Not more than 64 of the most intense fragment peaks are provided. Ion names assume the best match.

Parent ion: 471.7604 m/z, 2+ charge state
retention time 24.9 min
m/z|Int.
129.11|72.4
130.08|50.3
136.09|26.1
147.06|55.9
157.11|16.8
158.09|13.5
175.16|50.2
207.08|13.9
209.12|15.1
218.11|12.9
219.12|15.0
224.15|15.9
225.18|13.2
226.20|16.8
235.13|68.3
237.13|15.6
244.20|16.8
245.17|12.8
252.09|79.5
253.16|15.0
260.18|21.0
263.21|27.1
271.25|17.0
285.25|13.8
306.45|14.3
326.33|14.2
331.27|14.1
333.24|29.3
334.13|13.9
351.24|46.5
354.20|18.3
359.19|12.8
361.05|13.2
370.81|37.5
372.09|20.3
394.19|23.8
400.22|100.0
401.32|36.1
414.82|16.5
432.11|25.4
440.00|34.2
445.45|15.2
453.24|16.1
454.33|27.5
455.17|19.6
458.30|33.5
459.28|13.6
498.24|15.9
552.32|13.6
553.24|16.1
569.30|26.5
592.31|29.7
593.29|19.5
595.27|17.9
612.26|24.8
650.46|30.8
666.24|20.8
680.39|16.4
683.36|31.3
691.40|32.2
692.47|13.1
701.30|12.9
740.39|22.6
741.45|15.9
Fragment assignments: y1 = 147.06 | y2 = 260.18 | y3 = 331.27 | y5 = 592.31 | y6 = 691.40 | y7++ = 414.82 | b2 = 252.09 | b3 = 351.24 | b4 = 498.24 | b5 = 612.26 | b6 = 683.36 | y1-H2O = 129.11 | b2-NH3 = 235.13 | b5-NH3 = 595.27 | b6-NH3 = 666.24 | a2 = 224.15 | y6 M+1 = 692.47
Peptide matches: {"NHVFNALK": 0.99}
Monoisotopic mass: 941.5083 Da
Precursor neutral mass: 941.506 Da
Peptide ends: one end was not made by the enzyme

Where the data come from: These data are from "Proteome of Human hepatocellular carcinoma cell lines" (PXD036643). Source organism: Homo sapiens. Sample details: run type: fraction series; strain: HCCLM3; material: cultured cells; health: hepatocellular carcinoma; medium: DMEM with 10% fetal bovine serum; extract: whole-cell lysate tryptic peptides, high-pH reversed-phase fractionated; fraction: 5. Proteolysis: trypsin. Precursors were fragmented using HCD; instrument: Q Exactive HF. Low-resolution MS/MS; allow 0.5 m/z on fragment masses.